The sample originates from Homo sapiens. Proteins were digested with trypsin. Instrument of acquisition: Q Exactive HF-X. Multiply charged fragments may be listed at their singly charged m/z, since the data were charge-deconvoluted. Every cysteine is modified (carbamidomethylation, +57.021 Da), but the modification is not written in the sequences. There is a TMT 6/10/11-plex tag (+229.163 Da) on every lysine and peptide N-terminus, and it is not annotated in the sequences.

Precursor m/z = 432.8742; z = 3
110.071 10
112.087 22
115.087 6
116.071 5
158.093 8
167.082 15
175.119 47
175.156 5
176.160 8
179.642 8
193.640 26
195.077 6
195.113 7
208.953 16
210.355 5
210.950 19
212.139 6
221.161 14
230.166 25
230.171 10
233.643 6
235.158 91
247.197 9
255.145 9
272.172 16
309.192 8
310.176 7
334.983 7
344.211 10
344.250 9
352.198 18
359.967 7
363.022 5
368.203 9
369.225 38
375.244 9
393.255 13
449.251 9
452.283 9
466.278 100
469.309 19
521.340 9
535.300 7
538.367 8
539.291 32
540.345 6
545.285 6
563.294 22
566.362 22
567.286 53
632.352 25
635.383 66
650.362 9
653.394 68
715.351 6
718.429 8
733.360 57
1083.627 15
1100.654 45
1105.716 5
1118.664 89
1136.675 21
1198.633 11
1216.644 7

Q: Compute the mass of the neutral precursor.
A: 1295.601 Da, calculated as (m/z − 1.00728) × 3.

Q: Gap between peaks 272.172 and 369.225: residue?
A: Difference 97.053, in line with proline (P) (residue mass 97.053).

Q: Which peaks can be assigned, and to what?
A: 466.278 y4, 235.158 b2-H3PO4++, 733.360 b4-H3PO4, 567.286 b2, 175.119 y1, 369.225 y3, 539.291 a2, 193.640 b1++, 632.352 y6-H3PO4, 566.362 b3-H3PO4, 112.087 imm. R-NH3, 469.309 b2-H3PO4, 352.198 y3-NH3, 272.172 y2, 230.171 tag ion, 449.251 y4-NH3, 255.145 y2-NH3, 158.093 y1-NH3, 535.300 y5-H3PO4, 195.113 internal PP, 233.643 y4++

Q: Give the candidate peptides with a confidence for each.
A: RT[Phospho]PS[Phospho]PPPR (very high, 99%)

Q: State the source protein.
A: Serine/arginine repetitive matrix protein 1 (SRRM1, Q8IYB3), residues 580 to 587.